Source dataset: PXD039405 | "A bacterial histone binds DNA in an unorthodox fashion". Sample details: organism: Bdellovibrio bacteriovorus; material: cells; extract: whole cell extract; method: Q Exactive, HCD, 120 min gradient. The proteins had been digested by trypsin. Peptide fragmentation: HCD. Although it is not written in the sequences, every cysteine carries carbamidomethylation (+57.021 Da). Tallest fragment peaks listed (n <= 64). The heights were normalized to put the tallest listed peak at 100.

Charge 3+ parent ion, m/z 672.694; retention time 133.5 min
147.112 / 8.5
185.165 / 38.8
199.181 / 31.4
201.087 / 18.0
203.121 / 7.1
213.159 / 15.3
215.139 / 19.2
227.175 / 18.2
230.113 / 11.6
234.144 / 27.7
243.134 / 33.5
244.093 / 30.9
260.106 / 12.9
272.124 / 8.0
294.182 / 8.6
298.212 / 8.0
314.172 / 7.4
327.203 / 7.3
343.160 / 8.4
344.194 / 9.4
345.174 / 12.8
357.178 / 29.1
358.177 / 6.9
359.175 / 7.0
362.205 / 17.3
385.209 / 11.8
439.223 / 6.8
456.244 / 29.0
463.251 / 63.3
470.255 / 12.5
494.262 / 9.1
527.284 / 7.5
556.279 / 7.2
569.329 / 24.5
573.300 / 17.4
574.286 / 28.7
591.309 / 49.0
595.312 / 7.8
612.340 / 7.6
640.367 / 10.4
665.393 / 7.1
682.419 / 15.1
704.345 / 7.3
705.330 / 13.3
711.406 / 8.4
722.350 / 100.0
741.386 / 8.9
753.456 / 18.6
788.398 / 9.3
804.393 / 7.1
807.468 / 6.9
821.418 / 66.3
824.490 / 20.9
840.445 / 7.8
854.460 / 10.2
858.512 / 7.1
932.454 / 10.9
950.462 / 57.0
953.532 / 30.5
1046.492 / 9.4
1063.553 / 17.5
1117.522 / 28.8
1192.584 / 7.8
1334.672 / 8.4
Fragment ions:
ion	m/z
y1	147.112
y2	234.144
y3	362.205
y4	463.251
y5	591.309
y6	722.350
y7	821.418
y8	950.462
y9	1063.553
y10	1192.584
y12	1334.672
b2	213.159
b3	327.203
b4	456.244
b5	569.329
b6	682.419
b7	753.456
b8	824.490
b9	953.532
y3-H2O	344.194
y3-NH3	345.174
y5-H2O	573.300
y5-NH3	574.286
y6-H2O	704.345
y6-NH3	705.330
y7-NH3	804.393
y8-H2O	932.454
b4-NH3	439.223
b6-NH3	665.393
b8-NH3	807.468
a2	185.165
int IL-CO	199.181
int AE	201.087
int EI-CO	215.139
int IL	227.175
int QT	230.113
int EI	243.134
int NE	244.093
int MQ	260.106
int AAE	272.124
int ILA	298.212
int AEL	314.172
int VNE	343.160
int NEI	357.178
int VMQ	359.175
int LAAE	385.209
Ranked matches: {"LVNEILAAELEVMQTQSK": "99%"}
PTMs: none | Protein match: Lon protease 2 (lon2, Q6MGP8) | Residues: 200-217 | Residues whose order the peaks leave open: L1-V2